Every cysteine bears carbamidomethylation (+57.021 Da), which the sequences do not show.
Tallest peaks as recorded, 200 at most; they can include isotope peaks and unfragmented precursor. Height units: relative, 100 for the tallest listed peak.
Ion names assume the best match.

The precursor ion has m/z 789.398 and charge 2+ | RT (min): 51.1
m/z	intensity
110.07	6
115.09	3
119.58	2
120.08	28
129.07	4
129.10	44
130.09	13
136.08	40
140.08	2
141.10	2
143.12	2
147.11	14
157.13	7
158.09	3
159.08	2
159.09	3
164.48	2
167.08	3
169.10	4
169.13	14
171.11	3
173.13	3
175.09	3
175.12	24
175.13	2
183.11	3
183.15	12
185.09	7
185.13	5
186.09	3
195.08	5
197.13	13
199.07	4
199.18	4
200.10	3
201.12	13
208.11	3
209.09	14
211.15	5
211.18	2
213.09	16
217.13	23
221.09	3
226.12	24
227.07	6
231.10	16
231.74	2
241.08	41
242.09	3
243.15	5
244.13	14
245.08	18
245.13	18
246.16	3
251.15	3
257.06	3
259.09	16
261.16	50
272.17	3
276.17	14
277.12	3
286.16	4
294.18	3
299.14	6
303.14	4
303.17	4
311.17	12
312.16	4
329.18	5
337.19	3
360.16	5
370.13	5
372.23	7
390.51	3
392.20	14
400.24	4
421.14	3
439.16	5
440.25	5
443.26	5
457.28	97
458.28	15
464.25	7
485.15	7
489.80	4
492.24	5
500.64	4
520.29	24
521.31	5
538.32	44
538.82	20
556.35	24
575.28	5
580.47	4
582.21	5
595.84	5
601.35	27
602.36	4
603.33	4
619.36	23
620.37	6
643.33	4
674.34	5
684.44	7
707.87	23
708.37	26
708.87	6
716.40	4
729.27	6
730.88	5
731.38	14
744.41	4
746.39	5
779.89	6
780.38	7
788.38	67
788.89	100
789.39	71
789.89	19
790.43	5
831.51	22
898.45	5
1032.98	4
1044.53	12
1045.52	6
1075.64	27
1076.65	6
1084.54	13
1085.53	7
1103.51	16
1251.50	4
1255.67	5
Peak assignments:
| m/z | ion |
|---|---|
| 120.08 | immonium F |
| 129.10 | y1-H2O+ |
| 130.09 | y1-NH3+ |
| 147.11 | y1+ |
| 231.10 | a2+ |
| 241.08 | b2-H2O+ |
| 242.09 | b2-H2O+ isotope |
| 243.15 | y2-H2O+ |
| 244.13 | y2-NH3+ |
| 259.09 | b2+ |
| 261.16 | y2+ |
| 311.17 | PVN internal |
| 360.16 | DPF internal |
| 370.13 | b3-H2O+ |
| 392.20 | PFF internal |
| 440.25 | y4-NH3+ |
| 457.28 | y4+ |
| 458.28 | y4+ isotope |
| 485.15 | b4-H2O+ |
| 489.80 | y8++ |
| 520.29 | PFFK internal |
| 538.32 | y9++ |
| 538.82 | y9++ isotope |
| 556.35 | y5+ |
| 582.21 | b5-H2O+ |
| 595.84 | y10++ |
| 619.36 | PFFKV internal |
| 620.37 | PFFKV internal isotope |
| 684.44 | y6+ |
| 729.27 | b6-H2O+ |
| 831.51 | y7+ |
| 1075.64 | y9+ |
| 1076.65 | y9+ isotope |
| 1103.51 | b9-H2O+ |
Best hit: EEEDPFFKVPVNK
How sure: firm, 99%
Molecular formula: C73H108N16O23; Monoisotopic mass: 1576.7773 Da; Bonds covered: 10 of 12; Taxon: Homo sapiens

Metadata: Species of origin: Homo sapiens. Fragmentation: HCD.